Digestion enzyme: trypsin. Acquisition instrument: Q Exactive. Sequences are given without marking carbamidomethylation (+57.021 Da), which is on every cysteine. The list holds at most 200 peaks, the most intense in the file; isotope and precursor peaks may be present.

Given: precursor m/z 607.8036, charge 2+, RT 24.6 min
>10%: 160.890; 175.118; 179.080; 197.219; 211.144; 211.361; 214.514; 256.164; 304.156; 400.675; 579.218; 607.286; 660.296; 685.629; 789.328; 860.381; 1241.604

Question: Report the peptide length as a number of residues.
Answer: Residue count: 12.

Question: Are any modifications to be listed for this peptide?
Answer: No, there is none to report.

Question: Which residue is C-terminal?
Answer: Arginine, written R.

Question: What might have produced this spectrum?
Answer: {"VGVVAESGPDER": "firm"}

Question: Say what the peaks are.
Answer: 175.118 [y1] | 256.164 [b3] | 304.156 [y2] | 660.296 [y6] | 789.328 [y7] | 860.381 [y8]

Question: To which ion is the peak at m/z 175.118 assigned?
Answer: Peak at m/z 175.118, assigned y1: the last residue (R), charge 1+.